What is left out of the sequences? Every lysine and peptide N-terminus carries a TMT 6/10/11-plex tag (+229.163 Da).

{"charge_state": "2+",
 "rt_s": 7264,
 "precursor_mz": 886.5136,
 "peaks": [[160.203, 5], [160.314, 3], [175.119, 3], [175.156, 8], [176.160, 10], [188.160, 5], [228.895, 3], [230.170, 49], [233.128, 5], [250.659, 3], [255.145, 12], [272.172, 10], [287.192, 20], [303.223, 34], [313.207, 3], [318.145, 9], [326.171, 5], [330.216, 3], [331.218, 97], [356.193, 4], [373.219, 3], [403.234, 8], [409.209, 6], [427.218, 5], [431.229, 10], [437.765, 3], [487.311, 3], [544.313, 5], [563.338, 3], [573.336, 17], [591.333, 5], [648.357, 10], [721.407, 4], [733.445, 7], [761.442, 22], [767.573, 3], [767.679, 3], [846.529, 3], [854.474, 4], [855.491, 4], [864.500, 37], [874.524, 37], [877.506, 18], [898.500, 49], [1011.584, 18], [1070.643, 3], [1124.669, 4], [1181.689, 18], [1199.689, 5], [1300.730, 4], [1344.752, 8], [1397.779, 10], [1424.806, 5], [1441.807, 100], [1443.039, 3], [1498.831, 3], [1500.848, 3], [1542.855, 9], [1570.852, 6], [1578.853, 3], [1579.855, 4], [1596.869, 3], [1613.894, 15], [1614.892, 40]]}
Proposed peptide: TPYGIIPVETVTPR 99%
Theoretical neutral mass: 1771.0083 Da; Error: +2.5 ppm; Share of listed intensity explained: 71%; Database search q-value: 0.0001; Protein: DUF1934 domain-containing protein (BWR10_12445, A0A0E3CP94); Residues: 97-110; Organism: Lacticaseibacillus rhamnosus
Annotated peaks: y13 1441.807 | b1 331.218 | cleaved tag 230.170 | y8 898.500 | b6 874.524 | a1 303.223 | b5 761.442 | y9 1011.584 | precursor-18^2 877.506 | y11 1181.689 | y5 573.336 | y2-17 255.145 | y2 272.172 | int PYGI 431.229 | b4 648.357 | int PYG 318.145 | y12 1344.752 | a5 733.445 | b9 1199.689 | b3 591.333 | int PYGII 544.313 | int PVET 427.218 | int PVE 326.171 | y3-17 356.193 | y13^2 721.407 | y10 1124.669 | b10 1300.730 | y1 175.119 | b12 1500.848 | b8 1070.643 | a6 846.529 | y3 373.219 | a3 563.338

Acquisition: Species sampled: Lacticaseibacillus rhamnosus. Conditions of this sample: strain: BS-Pro-8 (KCTC 15876BP); material: bacterial vesicles (extracellular vesicles and cell-derived vesicles, pooled); method: TMT 6-plex, nano-LC C18, Orbitrap Exploris 480; tmt channels: extracellular vesicles and cell-derived vesicles. The enzyme used for digestion was trypsin. The data were collected using HCD fragmentation.